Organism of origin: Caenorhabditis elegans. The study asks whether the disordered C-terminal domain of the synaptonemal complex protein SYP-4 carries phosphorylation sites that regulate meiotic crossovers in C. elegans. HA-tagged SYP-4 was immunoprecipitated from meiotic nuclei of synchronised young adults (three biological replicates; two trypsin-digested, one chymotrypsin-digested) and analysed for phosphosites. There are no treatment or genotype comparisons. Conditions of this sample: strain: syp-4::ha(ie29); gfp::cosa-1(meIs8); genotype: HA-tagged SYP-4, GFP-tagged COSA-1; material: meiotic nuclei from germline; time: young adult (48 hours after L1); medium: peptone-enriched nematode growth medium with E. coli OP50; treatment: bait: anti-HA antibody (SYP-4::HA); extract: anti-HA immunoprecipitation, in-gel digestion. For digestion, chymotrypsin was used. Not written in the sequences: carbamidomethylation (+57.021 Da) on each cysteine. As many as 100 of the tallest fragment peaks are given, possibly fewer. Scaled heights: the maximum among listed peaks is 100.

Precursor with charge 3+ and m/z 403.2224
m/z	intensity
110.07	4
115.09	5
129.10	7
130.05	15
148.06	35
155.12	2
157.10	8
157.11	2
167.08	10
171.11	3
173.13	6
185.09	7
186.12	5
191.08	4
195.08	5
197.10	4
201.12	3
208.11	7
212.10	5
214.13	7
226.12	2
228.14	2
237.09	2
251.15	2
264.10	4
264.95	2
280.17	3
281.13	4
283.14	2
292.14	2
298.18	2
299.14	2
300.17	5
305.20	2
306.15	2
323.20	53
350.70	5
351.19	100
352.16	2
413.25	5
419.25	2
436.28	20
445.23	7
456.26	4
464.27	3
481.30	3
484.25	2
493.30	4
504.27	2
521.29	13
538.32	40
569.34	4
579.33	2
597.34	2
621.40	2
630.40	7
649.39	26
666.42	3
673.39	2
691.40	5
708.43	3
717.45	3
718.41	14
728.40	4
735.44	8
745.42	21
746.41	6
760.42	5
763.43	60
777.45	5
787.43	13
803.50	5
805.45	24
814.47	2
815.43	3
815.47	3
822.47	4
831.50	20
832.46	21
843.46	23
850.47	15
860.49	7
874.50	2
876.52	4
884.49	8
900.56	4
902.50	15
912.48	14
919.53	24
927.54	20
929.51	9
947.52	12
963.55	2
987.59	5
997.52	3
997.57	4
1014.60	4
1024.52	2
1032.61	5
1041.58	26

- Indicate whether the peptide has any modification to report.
  No reportable modification.

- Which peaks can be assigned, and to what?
  110.07 [imm. H]; 130.05 [y1-H2O]; 148.06 [y1]; 157.10 [int(PS-CO)]; 167.08 [int(PS-H2O)]; 171.11 [int(LG)]; 173.13 [int(SL-CO)]; 185.09 [int(PS)]; 186.12 [int(GK)]; 197.10 [b2-NH3]; 201.12 [int(SL)]; 212.10 [int(NP)]; 214.13 [b2]; 251.15 [int(HL)]; 280.17 [int(PSL-H2O)]; 281.13 [int(NPS-H2O)]; 298.18 [int(PSL)]; 299.14 [int(NPS)]; 300.17 [int(GKN)]; 323.20 [a3]; 351.19 [b3]; 413.25 [int(LGKN)]; 436.28 [a4]; 445.23 [y4]; 464.27 [b4]; 504.27 [b5-NH3]; 621.40 [a6]; 649.39 [b6]; 735.44 [a7]; 745.42 [b7-H2O]; 746.41 [b7-NH3]; 763.43 [b7]; 843.46 [b8-NH3]; 860.49 [b8]; 919.53 [a9]; 929.51 [b9-H2O]; 947.52 [b9]

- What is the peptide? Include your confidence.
  RGHLGKNPSLE [0.99]